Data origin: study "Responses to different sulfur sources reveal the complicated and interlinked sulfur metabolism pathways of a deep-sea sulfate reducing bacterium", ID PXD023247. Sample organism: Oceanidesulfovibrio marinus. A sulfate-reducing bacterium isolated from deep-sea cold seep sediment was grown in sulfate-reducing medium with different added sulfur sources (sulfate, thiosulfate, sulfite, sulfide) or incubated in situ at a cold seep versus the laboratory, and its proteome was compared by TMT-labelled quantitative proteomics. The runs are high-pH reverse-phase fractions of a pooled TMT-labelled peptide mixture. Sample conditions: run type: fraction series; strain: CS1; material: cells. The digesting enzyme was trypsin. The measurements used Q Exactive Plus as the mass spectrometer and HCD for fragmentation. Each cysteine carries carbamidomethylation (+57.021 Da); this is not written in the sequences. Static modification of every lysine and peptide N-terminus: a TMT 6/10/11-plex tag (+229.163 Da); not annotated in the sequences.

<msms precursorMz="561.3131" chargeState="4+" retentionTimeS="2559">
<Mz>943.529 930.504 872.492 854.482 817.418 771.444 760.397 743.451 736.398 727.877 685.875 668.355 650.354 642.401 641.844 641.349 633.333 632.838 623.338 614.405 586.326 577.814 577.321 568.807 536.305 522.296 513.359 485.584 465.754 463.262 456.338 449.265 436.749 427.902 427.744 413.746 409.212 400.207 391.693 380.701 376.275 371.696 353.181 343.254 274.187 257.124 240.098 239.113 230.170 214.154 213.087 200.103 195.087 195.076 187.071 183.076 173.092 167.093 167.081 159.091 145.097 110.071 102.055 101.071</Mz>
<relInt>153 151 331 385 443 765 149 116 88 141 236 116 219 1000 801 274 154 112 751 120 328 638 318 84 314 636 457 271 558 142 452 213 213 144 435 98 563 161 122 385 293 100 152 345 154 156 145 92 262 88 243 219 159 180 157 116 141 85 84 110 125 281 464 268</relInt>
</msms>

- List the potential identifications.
  LLGEETAQQLLGHSCK
Confidence: 99%

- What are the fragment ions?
  - imm(Q), 101.071
- imm(E), 102.055
- imm(H), 110.071
- internal TA-CO, 145.097
- internal GH-CO, 167.093
- internal TA, 173.092
- internal GE, 187.071
- internal GH, 195.087
- internal AQ, 200.103
- whole tag, 230.170
- internal QQ, 257.124
- b1, 343.254
- y4-H2O^2+, 371.696
- y1, 376.275
- y4^2+, 380.701
- y5-H2O^2+, 400.207
- y5^2+, 409.212
- b2, 456.338
- y6^2+, 465.754
- b3, 513.359
- y7^2+, 522.296
- y2, 536.305
- y8-H2O^2+, 577.321
- y8-NH3^2+, 577.814
- y8^2+, 586.326
- a4, 614.405
- y3, 623.338
- y9-H2O^2+, 641.349
- y9-NH3^2+, 641.844
- b4, 642.401
- y9^2+, 650.354
- y10^2+, 685.875
- y11-NH3^2+, 727.877
- y11^2+, 736.398
- a5, 743.451
- y4, 760.397
- b5, 771.444
- y5, 817.418
- b6-H2O, 854.482
- b6, 872.492
- y6, 930.504
- b7, 943.529

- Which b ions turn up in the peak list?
  b1, b2, b3, b4, b5, b6 and b7.

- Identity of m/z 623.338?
  The ion at m/z 623.338 is y3, corresponding to the last 3 residues (SCK), charge 1+.

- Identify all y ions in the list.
  y1, y2, y3, y4, y5, y6, y7, y8, y9, y10 and y11.